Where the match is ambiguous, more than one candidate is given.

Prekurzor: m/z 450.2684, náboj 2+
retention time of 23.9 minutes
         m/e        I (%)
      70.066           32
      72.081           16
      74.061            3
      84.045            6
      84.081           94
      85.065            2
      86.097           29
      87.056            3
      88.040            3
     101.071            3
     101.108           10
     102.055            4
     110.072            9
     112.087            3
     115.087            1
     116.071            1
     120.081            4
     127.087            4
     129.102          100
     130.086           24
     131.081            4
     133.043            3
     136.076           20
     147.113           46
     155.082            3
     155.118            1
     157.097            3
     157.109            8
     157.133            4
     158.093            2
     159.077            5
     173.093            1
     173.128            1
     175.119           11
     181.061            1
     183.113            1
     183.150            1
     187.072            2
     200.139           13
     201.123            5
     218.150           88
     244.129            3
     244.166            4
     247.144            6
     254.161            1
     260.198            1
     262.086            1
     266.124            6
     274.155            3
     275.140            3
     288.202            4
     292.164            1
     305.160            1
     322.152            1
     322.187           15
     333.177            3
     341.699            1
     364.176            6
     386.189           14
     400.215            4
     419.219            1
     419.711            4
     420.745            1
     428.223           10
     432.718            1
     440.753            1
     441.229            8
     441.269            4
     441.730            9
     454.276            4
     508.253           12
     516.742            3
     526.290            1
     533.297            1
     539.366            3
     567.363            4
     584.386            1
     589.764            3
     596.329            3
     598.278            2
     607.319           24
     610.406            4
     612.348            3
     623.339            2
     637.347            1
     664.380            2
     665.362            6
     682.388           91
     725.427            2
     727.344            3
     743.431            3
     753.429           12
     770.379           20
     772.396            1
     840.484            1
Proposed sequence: RPLSLDAK - 0.99
Modifications: none
Formula: C39H70N12O12
Calculated monoisotopic mass: 898.5236 Da
Precursor mass error: -1.5 ppm
Bonds covered: 7 of 7
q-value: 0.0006
Source protein: Glutamate--tRNA ligase (gltX, A0A3G8MBL0)
Residues: 378-385
Measured neutral mass: 898.522 Da
Specificity: one end was not made by the enzyme
Order not shown by the fragments: none
Marked peaks: 129.102 is y1-H2O, 84.081 is immonium K-NH3, 682.388 is b6, 218.150 is y2, 147.113 is y1, 70.066 is immonium P, 86.097 is immonium L/I, 130.086 is y1-NH3, 200.139 is y2-H2O, 753.429 is b7, 101.108 is immonium K, 665.362 is b6-NH3, 201.123 is y2-NH3, 454.276 is b4, 567.363 is b5, 441.269 is parent-H2O^2, 88.040 is immonium D, 112.087 is immonium R-NH3, 743.431 is y7, 539.366 is a5, 333.177 is y3, 725.427 is y7-H2O, 664.380 is b6-H2O, 341.699 is b6^2, 533.297 is y5, 254.161 is b2, 526.290 is internal PLSLD

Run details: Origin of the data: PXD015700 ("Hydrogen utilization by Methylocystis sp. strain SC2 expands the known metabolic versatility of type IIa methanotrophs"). Organism of origin: Methylocystis hydrogenophila. Experimental condition: strain: SC2; material: cells. Enzyme used for proteolysis: trypsin. The instrument used was Q Exactive.